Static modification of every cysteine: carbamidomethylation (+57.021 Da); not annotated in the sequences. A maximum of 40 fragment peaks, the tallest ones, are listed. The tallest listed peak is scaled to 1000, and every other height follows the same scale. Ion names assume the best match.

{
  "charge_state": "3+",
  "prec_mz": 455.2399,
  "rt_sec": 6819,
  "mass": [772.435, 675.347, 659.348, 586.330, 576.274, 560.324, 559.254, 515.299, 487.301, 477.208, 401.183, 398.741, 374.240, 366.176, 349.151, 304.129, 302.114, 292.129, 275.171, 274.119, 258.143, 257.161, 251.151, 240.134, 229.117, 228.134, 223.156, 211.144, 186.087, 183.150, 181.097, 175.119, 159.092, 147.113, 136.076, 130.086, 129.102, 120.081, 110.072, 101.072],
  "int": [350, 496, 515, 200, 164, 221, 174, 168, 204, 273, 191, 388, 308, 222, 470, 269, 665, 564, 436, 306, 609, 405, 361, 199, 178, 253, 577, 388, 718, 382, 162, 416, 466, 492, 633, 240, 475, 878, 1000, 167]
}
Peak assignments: 147.113 [y1 +K]; 275.171 [y2 +Q]; 374.240 [y3 +V]; 560.324 [y4 +W]; 675.347 [y5 +D]; 186.087 [b2 +AN]; 349.151 [b3 +Y]; 477.208 [b4 +Q]; 576.274 [b5 +V]; 129.102 [y1-H2O]; 130.086 [y1-NH3]; 257.161 [y2-H2O]; 258.143 [y2-NH3]; 559.254 [b5-NH3]; 401.183 [DWV internal]; 101.072 [Imm-Q]; 136.076 [Imm-Y]; 159.092 [Imm-W]
Candidates:
#1 ANYQVIDWVQK, 0.99
Modified residues: none; Elemental formula: C63H94N16O18; Calculated monoisotopic mass: 1362.6932 Da; Precursor mass error: +3.4 ppm; Share of listed intensity explained: 45%; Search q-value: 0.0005; From protein: Calponin homology domain-containing protein (chdp-1, P91027); Location: 123-133; Protein's organism: Caenorhabditis elegans; Neutral mass: 1362.698 Da

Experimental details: Species in the dataset: Caenorhabditis elegans and Homo sapiens. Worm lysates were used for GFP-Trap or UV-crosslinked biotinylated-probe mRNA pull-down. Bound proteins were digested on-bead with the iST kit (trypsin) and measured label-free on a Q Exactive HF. Proteins were cut into peptides with trypsin. Run on Q Exactive HF, fragmented with HCD.